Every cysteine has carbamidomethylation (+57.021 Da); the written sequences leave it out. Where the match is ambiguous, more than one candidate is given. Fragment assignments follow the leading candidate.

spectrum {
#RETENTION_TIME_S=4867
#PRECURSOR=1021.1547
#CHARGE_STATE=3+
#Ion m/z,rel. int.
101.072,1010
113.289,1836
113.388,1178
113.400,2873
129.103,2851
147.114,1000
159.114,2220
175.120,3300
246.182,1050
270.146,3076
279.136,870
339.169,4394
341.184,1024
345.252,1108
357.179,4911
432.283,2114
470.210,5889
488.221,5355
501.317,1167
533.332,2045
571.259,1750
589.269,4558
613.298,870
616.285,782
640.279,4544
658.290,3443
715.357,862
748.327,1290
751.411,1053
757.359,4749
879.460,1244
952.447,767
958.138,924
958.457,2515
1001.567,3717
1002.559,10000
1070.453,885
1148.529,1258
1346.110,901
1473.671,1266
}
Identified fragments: 175.120 -> y1 +R | 613.298 -> y5 | 1473.671 -> y13 | 1070.453 -> y19 2+ | 1346.110 -> y25 2+ | 101.072 -> Q immonium
Call: LKEPQGVGLPPDGYDPGENTYQAPPEDR + a sodium ion in place of a proton (+21.982 Da) (site open) (confidence 40%); else something else (confidence 60%)

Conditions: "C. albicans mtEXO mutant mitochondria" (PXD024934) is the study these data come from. Material from Candida albicans was analysed. The digestion used trypsin. Measured on LTQ Orbitrap Elite (HCD).